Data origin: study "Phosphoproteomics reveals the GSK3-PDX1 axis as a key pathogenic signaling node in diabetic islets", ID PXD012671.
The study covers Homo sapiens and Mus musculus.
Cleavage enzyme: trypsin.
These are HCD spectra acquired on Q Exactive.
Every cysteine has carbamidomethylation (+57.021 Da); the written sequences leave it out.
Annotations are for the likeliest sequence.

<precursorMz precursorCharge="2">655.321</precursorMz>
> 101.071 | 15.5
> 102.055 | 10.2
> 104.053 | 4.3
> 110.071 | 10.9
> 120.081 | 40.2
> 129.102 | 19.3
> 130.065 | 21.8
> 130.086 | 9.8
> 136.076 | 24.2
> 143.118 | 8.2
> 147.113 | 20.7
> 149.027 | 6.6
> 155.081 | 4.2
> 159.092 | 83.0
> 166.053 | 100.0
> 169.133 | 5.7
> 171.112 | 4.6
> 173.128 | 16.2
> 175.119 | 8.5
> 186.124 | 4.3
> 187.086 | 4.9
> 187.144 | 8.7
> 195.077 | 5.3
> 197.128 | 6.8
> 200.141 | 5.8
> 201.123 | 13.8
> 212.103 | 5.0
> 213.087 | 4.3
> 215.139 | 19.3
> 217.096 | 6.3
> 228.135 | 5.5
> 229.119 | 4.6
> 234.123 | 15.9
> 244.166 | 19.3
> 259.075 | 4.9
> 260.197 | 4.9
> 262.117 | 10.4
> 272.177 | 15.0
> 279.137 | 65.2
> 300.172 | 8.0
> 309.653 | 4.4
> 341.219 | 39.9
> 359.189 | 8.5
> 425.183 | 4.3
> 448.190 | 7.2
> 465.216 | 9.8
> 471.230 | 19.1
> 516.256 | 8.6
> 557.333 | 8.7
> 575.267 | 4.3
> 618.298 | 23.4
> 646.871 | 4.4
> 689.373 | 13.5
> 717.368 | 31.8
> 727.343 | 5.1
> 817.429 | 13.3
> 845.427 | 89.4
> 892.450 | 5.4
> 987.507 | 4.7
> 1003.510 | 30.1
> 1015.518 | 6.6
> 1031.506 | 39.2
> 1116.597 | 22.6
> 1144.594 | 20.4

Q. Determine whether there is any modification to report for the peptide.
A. Yes. The peptide carries the following: oxidation on M10.

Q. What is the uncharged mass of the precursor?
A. The m/z less the proton mass (1.00728), all multiplied by 2, is 1308.627 Da.

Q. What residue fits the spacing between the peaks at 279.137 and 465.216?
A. A difference of 186.079 is observed; it matches tryptophan (W), residue mass 186.079.

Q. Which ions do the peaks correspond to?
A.
- 166.053: y(1) +M[Oxidation]
- 279.137: y(2) +L
- 465.216: y(3) +W
- 471.230: b(4)
- 618.298: b(5) +F
- 309.653: b(5)^2+
- 717.368: b(6) +V
- 359.189: b(6)^2+
- 845.427: b(7) +Q
- 1031.506: b(8) +W
- 516.256: b(8)^2+
- 1144.594: b(9) +L
- 102.055: y(1)-CH4SO
- 215.139: y(2)-CH4SO
- 575.267: y(4)-H2O
- 689.373: a(6)
- 817.429: a(7)
- 1003.510: a(8)
- 1116.597: a(9)
- 200.141: int. VQ-CO
- 228.135: int. VQ
- 272.177: int. WL-CO
- 300.172: int. WL
- 101.071: Imm-Q
- 104.053: Imm-M
- 120.081: Imm-F
- 159.092: Imm-W

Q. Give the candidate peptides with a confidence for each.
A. RAQDFVQWLM[Oxidation] (confidence 0.99)

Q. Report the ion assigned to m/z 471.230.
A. The annotation at m/z 471.230 is b(4), which stands for the first 4 residues (RAQD), charge 1+.

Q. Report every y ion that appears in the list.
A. y1, y2 and y3.

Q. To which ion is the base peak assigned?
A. The signal at m/z 166.053 is annotated y(1): the last residue (M), charge 1+.

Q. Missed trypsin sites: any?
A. The missed-cleavage count is 1, with no cut after R1.